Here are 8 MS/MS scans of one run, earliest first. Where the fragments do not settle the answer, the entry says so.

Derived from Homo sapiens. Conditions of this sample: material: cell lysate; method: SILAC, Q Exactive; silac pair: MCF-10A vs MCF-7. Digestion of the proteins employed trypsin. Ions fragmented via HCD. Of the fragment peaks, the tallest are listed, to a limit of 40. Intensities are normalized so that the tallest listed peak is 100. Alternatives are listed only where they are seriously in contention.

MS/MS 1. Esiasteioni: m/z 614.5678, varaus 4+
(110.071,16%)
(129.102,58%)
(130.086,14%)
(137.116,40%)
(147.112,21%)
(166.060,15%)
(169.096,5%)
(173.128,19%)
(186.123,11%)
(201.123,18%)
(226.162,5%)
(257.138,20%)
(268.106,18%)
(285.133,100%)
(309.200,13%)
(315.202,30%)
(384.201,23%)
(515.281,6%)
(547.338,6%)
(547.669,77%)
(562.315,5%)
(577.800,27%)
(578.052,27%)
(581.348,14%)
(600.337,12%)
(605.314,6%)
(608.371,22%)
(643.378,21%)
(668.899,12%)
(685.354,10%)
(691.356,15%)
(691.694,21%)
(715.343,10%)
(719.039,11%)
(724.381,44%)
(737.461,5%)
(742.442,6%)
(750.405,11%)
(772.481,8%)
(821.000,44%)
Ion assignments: 147.112 = y1 +K | 315.202 = y3 +PA | 515.281 = y5 +AE | 643.378 = y6 +K | 742.442 = y7 +V | 600.337 = y12^2+ | 750.405 = y15^2+ +GKD | 562.315 = y17^3+ +GK | 691.356 = y20^3+ +EEE | 724.381 = y21^3+ +V | 577.800 = y22^4+ +H | 285.133 = b2 +FH | 384.201 = b3 +V | 129.102 = y1-18 | 130.086 = y1-17 | 201.123 = y2-17 | 257.138 = a2 | 169.096 = internal PA | 186.123 = internal GK | 110.071 = immonium H | 578.052 = y22^4+ isotope | 691.694 = y20^3+ isotope
Peptide: FHVEEEGKGKDASGNKVKAEPAK (prob. 90%)
Backbone bonds with an ion: 11 of 22; From protein: Phosphoglycerate kinase 1 (PGK1, P00558); Organism: Homo sapiens; Observed mass: 2454.242 Da

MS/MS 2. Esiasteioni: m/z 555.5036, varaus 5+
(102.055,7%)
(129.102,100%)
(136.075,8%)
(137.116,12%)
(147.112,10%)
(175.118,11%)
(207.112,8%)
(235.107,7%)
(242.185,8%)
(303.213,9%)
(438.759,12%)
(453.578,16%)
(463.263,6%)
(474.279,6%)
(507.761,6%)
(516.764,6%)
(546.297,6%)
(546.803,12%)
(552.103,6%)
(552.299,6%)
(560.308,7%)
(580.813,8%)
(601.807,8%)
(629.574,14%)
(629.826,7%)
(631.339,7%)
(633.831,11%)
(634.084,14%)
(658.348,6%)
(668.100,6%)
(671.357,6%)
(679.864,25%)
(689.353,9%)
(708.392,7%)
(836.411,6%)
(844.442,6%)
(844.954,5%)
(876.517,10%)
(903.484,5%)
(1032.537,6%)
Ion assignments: 175.118 = y1 +R | 303.213 = y2 +K | 560.308 = y4 +QE | 689.353 = y5 +E | 903.484 = y7 +TI | 1032.537 = y8 +E | 516.764 = y8^2+ | 580.813 = y9^2+ +K | 631.339 = y10^2+ +T | 679.864 = y11^2+ +P | 453.578 = y11^3+ | 844.442 = y14^2+ +N[Deamidated]TL | 242.185 = b2 +LK | 708.392 = b12^2+ | 507.761 = y8-18^2+ | 552.103 = prec-17^5+ | 102.055 = immonium E | 552.299 = prec-17^5+ isotope
Peptide: LKKTETQEKN[Deamidated]TLPTKETIEQEKR (prob. 95%); else LKKTETQ[Deamidated]EKNTLPTKETIEQEKR (prob. 5%)
Backbone bonds with an ion: 11 of 22; From protein: Thymosin beta-10 (TMSB10, P63313); Organism: Homo sapiens; Observed mass: 2772.482 Da

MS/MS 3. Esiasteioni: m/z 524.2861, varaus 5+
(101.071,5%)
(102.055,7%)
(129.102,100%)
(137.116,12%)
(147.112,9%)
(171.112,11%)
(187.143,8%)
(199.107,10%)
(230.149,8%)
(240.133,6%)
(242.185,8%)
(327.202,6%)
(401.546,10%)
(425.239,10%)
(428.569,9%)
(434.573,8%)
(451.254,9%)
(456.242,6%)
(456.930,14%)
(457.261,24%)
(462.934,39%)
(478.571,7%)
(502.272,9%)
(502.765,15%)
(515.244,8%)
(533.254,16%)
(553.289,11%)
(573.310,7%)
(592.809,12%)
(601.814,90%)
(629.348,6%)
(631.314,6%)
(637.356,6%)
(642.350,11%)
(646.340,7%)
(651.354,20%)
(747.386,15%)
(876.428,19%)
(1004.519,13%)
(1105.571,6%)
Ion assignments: 147.112 = y1 +K | 533.254 = y4 +EQE | 646.340 = y5 +I | 747.386 = y6 +T | 876.428 = y7 +E | 1004.519 = y8 +K | 502.765 = y8^2+ | 1105.571 = y9 +T | 553.289 = y9^2+ | 601.814 = y10^2+ +P | 401.546 = y10^3+ | 242.185 = b2 +LK | 651.354 = b11^2+ | 434.573 = b11^3+ | 129.102 = y1-18 | 515.244 = y4-18 | 592.809 = y10-18^2+ | 642.350 = b11-18^2+ | 171.112 = internal PT-28 | 199.107 = internal PT | 230.149 = internal KT | 327.202 = internal PTK | 456.242 = internal PTKE | 101.071 = immonium Q | 102.055 = immonium E
Peptide: LKKTETQEKNTLPTKETIEQEK picked at isotope +1 (prob. 90%)
Backbone bonds with an ion: 10 of 21; From protein: Thymosin beta-10 (TMSB10, P63313); Organism: Homo sapiens; Observed mass: 2616.394 Da (M+1 peak)

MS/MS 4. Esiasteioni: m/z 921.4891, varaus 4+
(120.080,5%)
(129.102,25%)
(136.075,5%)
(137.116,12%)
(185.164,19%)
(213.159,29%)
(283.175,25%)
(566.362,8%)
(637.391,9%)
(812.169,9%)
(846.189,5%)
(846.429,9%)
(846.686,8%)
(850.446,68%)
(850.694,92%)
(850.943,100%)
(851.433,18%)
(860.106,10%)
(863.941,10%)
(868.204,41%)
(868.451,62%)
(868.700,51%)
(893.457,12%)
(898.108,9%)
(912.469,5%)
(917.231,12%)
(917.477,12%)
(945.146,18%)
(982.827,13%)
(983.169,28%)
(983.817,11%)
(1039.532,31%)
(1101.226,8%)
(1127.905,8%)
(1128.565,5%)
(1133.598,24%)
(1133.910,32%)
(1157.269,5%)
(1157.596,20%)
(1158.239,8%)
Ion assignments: 945.146 = y26^3+ | 982.827 = y27^3+ +L | 1039.532 = y29^3+ +GI | 1101.226 = y31^3+ +GK | 1133.598 = y32^3+ +P | 850.446 = y32^4+ | 1157.269 = y33^3+ +A | 868.204 = y33^4+ | 213.159 = b2 +IV | 566.362 = b6 | 893.457 = y15-17^2+ | 185.164 = a2 | 850.694 = y32^4+ isotope | 850.943 = y32^4+ 2nd isotope | 868.451 = y33^4+ isotope | 868.700 = y33^4+ 2nd isotope | 983.169 = y27^3+ isotope | 1157.596 = y33^3+ isotope
Peptide: IVAPGKGILAADESTGSIAKRLQSIGTENTEENRR picked at isotope +1 (prob. 25%); else IVAPGKGILAADESTGSIAKRLQSIGTEN[Deamidated]TEENRR (prob. 15%); else IVAPGKGILAADESTGSIAKRLQSIGTENTEEN[Deamidated]RR (prob. 10%); else IVAPGKGILAADESTGSIAKRLQ[Deamidated]SIGTENTEENRR (prob. 10%); else none of these (prob. 40%)
Observed mass: 3681.927 Da (M+1 peak)

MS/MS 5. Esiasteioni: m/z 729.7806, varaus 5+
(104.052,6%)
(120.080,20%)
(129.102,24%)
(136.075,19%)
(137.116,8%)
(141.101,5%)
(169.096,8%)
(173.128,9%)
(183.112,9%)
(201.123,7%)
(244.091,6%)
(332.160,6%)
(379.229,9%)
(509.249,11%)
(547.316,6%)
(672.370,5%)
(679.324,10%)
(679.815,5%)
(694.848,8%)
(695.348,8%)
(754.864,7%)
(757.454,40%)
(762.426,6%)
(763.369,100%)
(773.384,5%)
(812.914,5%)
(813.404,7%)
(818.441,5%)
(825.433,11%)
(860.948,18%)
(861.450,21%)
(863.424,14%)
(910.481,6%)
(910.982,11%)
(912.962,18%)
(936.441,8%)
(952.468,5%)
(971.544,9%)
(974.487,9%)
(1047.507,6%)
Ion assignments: 818.441 = y7 | 1047.507 = y9 +ND | 679.324 = y11^2+ +YF | 763.369 = y13^2+ +PA | 509.249 = y13^3+ | 812.914 = y14^2+ +V | 863.424 = y15^2+ +T | 912.962 = y16^2+ +V | 773.384 = b7 | 936.441 = b8 +Y | 825.433 = b15^2+ | 860.948 = b16^2+ +A | 910.481 = b17^2+ +V | 129.102 = y1-18 | 754.864 = y13-17^2+ | 141.101 = internal PA-28 | 169.096 = internal PA | 173.128 = internal TV-28 | 183.112 = internal TV-18 | 201.123 = internal TV | 332.160 = internal PAY | 104.052 = immonium M | 120.080 = immonium F | 136.075 = immonium Y | 861.450 = b16^2+ isotope | 910.982 = b17^2+ isotope
Peptide: MKEIAEAYLGKTVTNAVVTVPAYFNDSQRQATK picked at isotope +1 (prob. 90%)
Backbone bonds with an ion: 11 of 32; From protein: Heat shock cognate 71 kDa protein (HSPA8, P11142); Organism: Homo sapiens; Observed mass: 3643.867 Da (M+1 peak)

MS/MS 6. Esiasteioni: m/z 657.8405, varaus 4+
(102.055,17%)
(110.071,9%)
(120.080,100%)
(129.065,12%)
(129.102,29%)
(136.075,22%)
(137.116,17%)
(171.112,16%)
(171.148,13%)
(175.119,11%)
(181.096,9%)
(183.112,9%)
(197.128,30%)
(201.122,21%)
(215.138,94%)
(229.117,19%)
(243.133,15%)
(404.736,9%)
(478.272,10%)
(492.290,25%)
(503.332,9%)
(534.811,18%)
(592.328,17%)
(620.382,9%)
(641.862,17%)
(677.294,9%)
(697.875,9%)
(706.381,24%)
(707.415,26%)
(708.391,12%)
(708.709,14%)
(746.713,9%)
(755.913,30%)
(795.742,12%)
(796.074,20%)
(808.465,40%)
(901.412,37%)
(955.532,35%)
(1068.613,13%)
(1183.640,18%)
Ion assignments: 175.119 = y1 +R | 492.290 = y4 +GLF | 620.382 = y5 +K | 707.415 = y6 +S | 808.465 = y7 +T | 404.736 = y7^2+ | 955.532 = y8 +F | 478.272 = y8^2+ | 1068.613 = y9 +L | 534.811 = y9^2+ | 1183.640 = y10 +D | 592.328 = y10^2+ | 641.862 = y11^2+ +V | 706.381 = y12^2+ +E | 755.913 = y13^2+ +V | 746.713 = y20^3+ | 795.742 = y21^3+ +F | 243.133 = b2 +EI | 697.875 = y12-17^2+ | 901.412 = b8-18 | 102.055 = a1 | 215.138 = a2 | 171.112 = internal GL | 183.112 = internal TV-18 | 201.122 = internal TV | 229.117 = internal VE | 120.080 = immonium F | 796.074 = y21^3+ isotope
Peptide: EIFDSRGNPTVEVDLFTSKGLFR picked at isotope +1 (prob. 90%)
Backbone bonds with an ion: 13 of 22; From protein: Alpha-enolase (ENO1, P06733); Organism: Homo sapiens; Observed mass: 2627.333 Da (M+1 peak)

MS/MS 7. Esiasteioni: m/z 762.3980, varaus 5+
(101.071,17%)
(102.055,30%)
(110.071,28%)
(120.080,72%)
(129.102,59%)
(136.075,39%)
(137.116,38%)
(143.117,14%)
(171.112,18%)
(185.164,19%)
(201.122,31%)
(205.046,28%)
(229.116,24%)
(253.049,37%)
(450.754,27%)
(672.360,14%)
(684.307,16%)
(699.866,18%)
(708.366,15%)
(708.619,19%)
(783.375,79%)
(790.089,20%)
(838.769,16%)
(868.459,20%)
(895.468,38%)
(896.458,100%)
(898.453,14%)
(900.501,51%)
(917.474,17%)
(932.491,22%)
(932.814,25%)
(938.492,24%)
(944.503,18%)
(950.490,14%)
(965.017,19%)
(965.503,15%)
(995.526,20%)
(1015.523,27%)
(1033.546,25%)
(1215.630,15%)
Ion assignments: 900.501 = y8 | 450.754 = y8^2+ | 1015.523 = y9 +D | 1215.630 = y11 +TV | 672.360 = y12^2+ +K | 965.017 = y18^2+ | 1033.546 = y19^2+ +H | 838.769 = y23^3+ | 895.468 = y25^3+ +GL | 938.492 = y26^3+ +E | 783.375 = b7 | 896.458 = b8 +I | 995.526 = b9 +V | 185.164 = a2 | 868.459 = a8 | 143.117 = internal GI-28 | 171.112 = internal GI | 201.122 = internal TV | 229.116 = internal VE | 101.071 = immonium Q | 102.055 = immonium E | 110.071 = immonium H | 120.080 = immonium F
Peptide: VIHDNFGIVEGLM[Oxidation]TTVHAITATQKTVDGPSGKLWR (prob. 90%)
Backbone bonds with an ion: 11 of 34; From protein: Glyceraldehyde-3-phosphate dehydrogenase (GAPDH, P04406); Organism: Homo sapiens; Observed mass: 3806.954 Da

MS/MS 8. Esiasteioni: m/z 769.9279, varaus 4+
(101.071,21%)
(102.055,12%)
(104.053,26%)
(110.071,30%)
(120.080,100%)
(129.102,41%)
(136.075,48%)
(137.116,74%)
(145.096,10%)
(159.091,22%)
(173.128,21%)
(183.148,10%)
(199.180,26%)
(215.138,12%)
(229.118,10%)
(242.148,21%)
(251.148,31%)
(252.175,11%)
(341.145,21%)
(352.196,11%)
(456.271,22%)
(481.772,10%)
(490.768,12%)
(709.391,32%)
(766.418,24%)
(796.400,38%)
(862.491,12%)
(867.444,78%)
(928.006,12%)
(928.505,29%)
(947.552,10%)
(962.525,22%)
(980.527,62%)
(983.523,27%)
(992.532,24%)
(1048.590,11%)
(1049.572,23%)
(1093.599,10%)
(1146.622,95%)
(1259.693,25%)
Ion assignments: 766.418 = y6 | 962.525 = y8 +PV | 481.772 = y8^2+ | 1049.572 = y9 +S | 1146.622 = y10 +P | 1259.693 = y11 +L | 862.491 = y15^2+ | 928.006 = y16^2+ +M | 1048.590 = y18^2+ +LQ | 456.271 = b3 +RWL | 796.400 = b7 | 867.444 = b8 +A | 980.527 = b9 +L | 490.768 = b9^2+ | 1093.599 = b10 +L | 983.523 = y17-17^2+ | 215.138 = internal IT | 242.148 = internal LQ | 251.148 = internal IH | 341.145 = internal PAGD | 352.196 = internal TIH | 101.071 = immonium Q | 104.053 = immonium M | 110.071 = immonium H | 136.075 = immonium Y | 159.091 = immonium W | 928.505 = y16^2+ isotope
Peptide: RWLPAGDALLQMITIHLPSPVTAQKYR picked at isotope +1 (prob. 90%)
Backbone bonds with an ion: 12 of 26; From protein: Elongation factor 2 (EEF2, P13639); Organism: Homo sapiens; Observed mass: 3075.682 Da (M+1 peak)